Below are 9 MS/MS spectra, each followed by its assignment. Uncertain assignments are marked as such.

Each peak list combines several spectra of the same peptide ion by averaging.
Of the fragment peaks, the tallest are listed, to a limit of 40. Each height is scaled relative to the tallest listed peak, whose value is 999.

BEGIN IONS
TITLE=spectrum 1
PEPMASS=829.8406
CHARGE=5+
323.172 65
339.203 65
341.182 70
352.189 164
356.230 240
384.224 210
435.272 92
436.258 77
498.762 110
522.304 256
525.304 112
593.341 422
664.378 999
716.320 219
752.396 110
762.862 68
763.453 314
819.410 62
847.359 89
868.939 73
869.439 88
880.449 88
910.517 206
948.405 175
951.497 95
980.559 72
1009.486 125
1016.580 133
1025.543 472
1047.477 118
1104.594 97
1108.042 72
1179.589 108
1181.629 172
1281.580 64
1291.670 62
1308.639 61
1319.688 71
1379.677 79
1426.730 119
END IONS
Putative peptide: GVNLPGVSIALPALAEKDKQDLIFGC[Carbamidomethyl]EQGVDFVAASFIR
Match probability: 60%
Fragment ions: 435.27 -> y3, 522.30 -> y4, 593.34 -> y5, 664.38 -> y6, 763.45 -> y7, 910.52 -> y8, 1025.54 -> y9, 1181.63 -> y11, 384.22 -> b4, 1291.67 -> y12-H2O, 356.23 -> a4, 341.18 -> internal-PGVS, 525.30 -> internal-PGVSIA

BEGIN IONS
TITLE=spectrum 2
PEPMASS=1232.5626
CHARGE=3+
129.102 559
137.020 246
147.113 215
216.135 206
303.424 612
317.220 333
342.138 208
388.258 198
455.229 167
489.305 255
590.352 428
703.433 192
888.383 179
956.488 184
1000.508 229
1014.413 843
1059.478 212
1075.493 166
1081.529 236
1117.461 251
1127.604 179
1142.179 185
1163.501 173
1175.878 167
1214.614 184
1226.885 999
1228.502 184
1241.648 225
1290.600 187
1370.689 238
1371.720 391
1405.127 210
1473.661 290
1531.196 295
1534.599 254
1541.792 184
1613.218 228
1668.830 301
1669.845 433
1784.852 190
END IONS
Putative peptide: GNTSLYDHNN[Deamidated]NTSDYSKN[Deamidated]GAGIENYNFITTAGLK
Match probability: 55%
Other possibilities: GNTSLYDHN[Deamidated]NNTSDYSKN[Deamidated]GAGIENYNFITTAGLK (confidence 20%); GNTSLYDHNNN[Deamidated]TSDYSKN[Deamidated]GAGIENYNFITTAGLK (confidence 15%)
Fragment ions (first sequence): 147.11 -> y1, 317.22 -> y3, 388.26 -> y4, 489.31 -> y5, 590.35 -> y6, 703.43 -> y7, 1127.60 -> y10, 1241.65 -> y11, 1370.69 -> y12, 1668.83 -> y16, 956.49 -> y18++, 1081.53 -> y20++, 888.38 -> b8, 1117.46 -> b10, 1534.60 -> b14, 1014.41 -> b18++, 1163.50 -> b22++, 129.10 -> y1-H2O, 342.14 -> b4-H2O, 455.23 -> b5-H2O, 1226.89 -> precursor-NH3+++, 216.14 -> internal-SK, 1669.85 -> y16 M+1

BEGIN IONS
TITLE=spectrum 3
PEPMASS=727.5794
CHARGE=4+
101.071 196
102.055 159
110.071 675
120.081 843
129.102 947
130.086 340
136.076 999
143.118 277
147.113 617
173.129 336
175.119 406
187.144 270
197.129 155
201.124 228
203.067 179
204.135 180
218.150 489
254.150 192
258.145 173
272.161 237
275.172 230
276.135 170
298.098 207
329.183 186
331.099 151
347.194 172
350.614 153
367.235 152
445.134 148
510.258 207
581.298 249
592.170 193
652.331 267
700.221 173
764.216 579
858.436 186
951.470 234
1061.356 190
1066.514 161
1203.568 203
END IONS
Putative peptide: HC[Carbamidomethyl]M[Oxidation]M[Oxidation]N[Deamidated]GLDSIGLTLQHDDAIAAYEAK
Match probability: 99%
Fragment ions: 147.11 -> y1, 218.15 -> y2, 347.19 -> y3, 510.26 -> y4, 581.30 -> y5, 652.33 -> y6, 1066.51 -> y10, 1203.57 -> y11, 858.44 -> y16++, 298.10 -> b2, 445.13 -> b3, 592.17 -> b4, 764.22 -> b6, 129.10 -> y1-H2O, 130.09 -> y1-NH3, 201.12 -> y2-NH3, 329.18 -> y3-H2O, 700.22 -> b6-CH4SO, 1061.36 -> b9-H2O, 203.07 -> internal-DS, 254.15 -> internal-GLT-H2O, 258.15 -> internal-SIG, 272.16 -> internal-GLT, 101.07 -> imm. Q, 102.06 -> imm. E, 110.07 -> imm. H, 136.08 -> imm. Y

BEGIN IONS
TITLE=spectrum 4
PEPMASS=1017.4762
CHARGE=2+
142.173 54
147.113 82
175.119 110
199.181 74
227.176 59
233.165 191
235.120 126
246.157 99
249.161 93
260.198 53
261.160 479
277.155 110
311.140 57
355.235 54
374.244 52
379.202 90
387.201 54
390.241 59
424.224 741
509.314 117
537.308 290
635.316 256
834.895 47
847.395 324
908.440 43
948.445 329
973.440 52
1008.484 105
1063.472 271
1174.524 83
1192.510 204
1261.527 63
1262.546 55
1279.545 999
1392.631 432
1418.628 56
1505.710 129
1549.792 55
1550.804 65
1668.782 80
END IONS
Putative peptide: HPDTQLN[Deamidated]YAN[Deamidated]EFDLNIK
Match probability: 80%
Other possibilities: HPDTQLNYAN[Deamidated]EFDLN[Deamidated]IK (confidence 5%)
Fragment ions (first sequence): 147.11 -> y1, 260.20 -> y2, 374.24 -> y3, 235.12 -> b2, 1008.48 -> precursor-H2O++

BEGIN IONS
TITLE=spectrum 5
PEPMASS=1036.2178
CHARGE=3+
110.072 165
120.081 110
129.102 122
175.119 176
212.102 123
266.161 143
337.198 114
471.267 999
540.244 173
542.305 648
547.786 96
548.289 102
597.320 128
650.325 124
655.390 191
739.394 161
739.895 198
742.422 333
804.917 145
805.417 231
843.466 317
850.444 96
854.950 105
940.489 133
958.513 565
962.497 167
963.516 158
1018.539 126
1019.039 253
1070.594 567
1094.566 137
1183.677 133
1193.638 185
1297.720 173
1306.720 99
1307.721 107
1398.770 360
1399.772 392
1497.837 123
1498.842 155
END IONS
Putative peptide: HKAPTDLSLMVLGN[Deamidated]MVTNLINTSIAPAQR
Match probability: 98%
Fragment ions: 175.12 -> y1, 471.27 -> y4, 542.31 -> y5, 655.39 -> y6, 742.42 -> y7, 843.47 -> y8, 1070.59 -> y10, 1183.68 -> y11, 1297.72 -> y12, 1398.77 -> y13, 1497.84 -> y14, 266.16 -> b2, 337.20 -> b3, 650.33 -> b6, 850.44 -> b8, 963.52 -> b9, 1094.57 -> b10, 547.79 -> b10++, 1193.64 -> b11, 597.32 -> b11++, 1306.72 -> b12, 739.90 -> b14++, 805.42 -> b15++, 854.95 -> b16++, 962.50 -> b18++, 1019.04 -> b19++, 940.49 -> y9-NH3, 110.07 -> imm. H, 548.29 -> b10++ M+1, 1307.72 -> b12 M+1, 1399.77 -> y13 M+1, 1498.84 -> y14 M+1

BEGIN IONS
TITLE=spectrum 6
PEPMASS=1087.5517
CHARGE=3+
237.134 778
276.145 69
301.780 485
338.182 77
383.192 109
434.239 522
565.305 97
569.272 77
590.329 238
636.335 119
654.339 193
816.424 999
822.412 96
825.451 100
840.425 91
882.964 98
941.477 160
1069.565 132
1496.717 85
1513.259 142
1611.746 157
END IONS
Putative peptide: HVTLNGSEESIITDDERPFVAHRPSAVQR
Match probability: 60%
Fragment ions: 825.45 -> y14++, 882.96 -> y15++, 237.13 -> b2, 338.18 -> b3, 565.31 -> b5, 1496.72 -> b14, 1611.75 -> b15

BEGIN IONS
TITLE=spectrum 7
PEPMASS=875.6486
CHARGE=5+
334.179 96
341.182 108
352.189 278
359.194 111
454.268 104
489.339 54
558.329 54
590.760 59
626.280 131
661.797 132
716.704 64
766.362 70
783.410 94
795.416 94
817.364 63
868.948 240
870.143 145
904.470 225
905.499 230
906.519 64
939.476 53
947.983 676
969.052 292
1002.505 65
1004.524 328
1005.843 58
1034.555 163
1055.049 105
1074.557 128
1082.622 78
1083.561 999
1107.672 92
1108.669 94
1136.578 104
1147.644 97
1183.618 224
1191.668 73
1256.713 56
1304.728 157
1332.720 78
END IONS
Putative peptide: HHQTYVN[Deamidated]N[Deamidated]AN[Deamidated]AALESLPEFANLPVEELITKLDQLPADKK
Match probability: 55%
Fragment ions: 558.33 -> y5, 1256.71 -> y11, 969.05 -> y17++, 1082.62 -> y19++, 1191.67 -> y21++, 1304.73 -> y23++, 870.14 -> y23+++, 766.36 -> b6, 1002.51 -> b27+++

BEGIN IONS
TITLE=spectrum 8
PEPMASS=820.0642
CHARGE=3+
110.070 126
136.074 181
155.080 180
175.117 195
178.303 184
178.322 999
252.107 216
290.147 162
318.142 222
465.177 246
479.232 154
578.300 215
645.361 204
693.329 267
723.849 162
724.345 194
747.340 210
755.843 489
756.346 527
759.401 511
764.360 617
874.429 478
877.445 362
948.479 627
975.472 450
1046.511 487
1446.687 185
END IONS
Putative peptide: HNINVN[Deamidated]AIAPGYM[Oxidation]ATN[Deamidated]NTQQLR
Match probability: 90%
Fragment ions: 175.12 -> y1, 645.36 -> y5, 759.40 -> y6, 874.43 -> y7, 975.47 -> y8, 1046.51 -> y9, 755.84 -> y13++, 252.11 -> b2, 479.23 -> b4, 578.30 -> b5, 693.33 -> b6, 764.36 -> b7, 877.45 -> b8, 948.48 -> b9, 1446.69 -> y13-CH4SO, 723.85 -> y13-CH4SO++, 747.34 -> b7-NH3, 155.08 -> internal-PG, 318.14 -> internal-PGY, 465.18 -> internal-PGYM[Oxidation], 110.07 -> imm. H, 136.07 -> imm. Y, 724.35 -> y13-CH4SO++ M+1, 756.35 -> y13++ M+1

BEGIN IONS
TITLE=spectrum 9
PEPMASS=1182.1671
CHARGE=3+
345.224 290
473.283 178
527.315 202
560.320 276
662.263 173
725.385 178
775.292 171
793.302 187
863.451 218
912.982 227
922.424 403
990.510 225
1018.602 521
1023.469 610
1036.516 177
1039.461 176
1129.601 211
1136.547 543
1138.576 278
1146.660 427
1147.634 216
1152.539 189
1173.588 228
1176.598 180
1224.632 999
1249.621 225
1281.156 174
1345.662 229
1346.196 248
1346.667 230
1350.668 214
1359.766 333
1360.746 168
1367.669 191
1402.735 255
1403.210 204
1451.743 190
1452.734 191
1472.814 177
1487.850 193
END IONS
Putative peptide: GSMEEWQAM[Oxidation]GVMN[Deamidated]YEM[Oxidation]ESATLLTMC[Carbamidomethyl]ASQGLR
Match probability: 20%
Other possibilities: GSMEEWQAMGVM[Oxidation]N[Deamidated]YEM[Oxidation]ESATLLTMC[Carbamidomethyl]ASQGLR (confidence 20%); GSMEEWQAM[Oxidation]GVM[Oxidation]N[Deamidated]YEMESATLLTMC[Carbamidomethyl]ASQGLR (confidence 20%); GSM[Oxidation]EEWQAMGVMN[Deamidated]YEM[Oxidation]ESATLLTMC[Carbamidomethyl]ASQGLR (confidence 10%)
Fragment ions (first sequence): 345.22 -> y3, 473.28 -> y4, 560.32 -> y5, 922.42 -> y8, 1023.47 -> y9, 1136.55 -> y10, 1249.62 -> y11, 1350.67 -> y12

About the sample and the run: Sample species: Escherichia coli. MS2 fragmentation method: HCD.